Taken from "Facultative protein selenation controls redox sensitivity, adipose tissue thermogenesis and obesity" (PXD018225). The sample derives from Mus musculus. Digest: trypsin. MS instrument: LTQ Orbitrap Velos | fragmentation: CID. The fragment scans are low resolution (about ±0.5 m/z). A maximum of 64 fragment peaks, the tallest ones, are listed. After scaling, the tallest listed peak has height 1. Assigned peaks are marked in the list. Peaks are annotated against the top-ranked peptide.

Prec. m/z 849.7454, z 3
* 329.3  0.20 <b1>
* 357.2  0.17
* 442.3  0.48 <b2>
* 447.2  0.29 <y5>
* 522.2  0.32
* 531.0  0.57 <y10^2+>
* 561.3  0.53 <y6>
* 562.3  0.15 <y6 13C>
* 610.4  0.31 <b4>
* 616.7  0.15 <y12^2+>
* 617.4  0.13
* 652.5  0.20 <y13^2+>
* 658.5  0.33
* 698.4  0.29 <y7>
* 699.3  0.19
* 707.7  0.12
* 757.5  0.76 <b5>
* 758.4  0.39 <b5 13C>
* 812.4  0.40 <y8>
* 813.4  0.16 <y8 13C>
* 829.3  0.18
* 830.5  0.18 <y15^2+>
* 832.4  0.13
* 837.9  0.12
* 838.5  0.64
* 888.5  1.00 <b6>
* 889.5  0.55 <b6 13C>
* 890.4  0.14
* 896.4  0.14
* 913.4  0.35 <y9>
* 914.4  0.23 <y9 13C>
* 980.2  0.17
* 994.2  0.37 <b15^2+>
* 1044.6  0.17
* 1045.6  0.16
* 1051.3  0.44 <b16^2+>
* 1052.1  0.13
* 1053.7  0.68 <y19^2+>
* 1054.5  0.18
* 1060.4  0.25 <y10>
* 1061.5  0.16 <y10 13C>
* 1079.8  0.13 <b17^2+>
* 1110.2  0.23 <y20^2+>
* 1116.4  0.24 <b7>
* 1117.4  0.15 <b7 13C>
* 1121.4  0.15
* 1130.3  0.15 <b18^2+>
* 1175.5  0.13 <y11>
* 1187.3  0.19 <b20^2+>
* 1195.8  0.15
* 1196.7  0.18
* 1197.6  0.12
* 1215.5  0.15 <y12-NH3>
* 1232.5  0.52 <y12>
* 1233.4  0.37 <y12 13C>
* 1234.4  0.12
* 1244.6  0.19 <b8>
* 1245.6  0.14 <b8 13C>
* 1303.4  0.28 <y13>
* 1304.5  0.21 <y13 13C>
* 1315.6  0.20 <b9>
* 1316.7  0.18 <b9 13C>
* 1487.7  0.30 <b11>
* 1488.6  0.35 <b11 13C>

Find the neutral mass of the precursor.
2546.214 Da, which is the difference m/z − 1.00728 multiplied by 3.

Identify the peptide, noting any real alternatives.
(+229.16)-VIPAFMC(+125.05)QAGDFTNHNGTGGR
How sure: near certain
Runners-up: none close

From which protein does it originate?
Peptidyl-prolyl cis-trans isomerase F, mitochondrial (Ppif, Q99KR7), residues 97 to 117.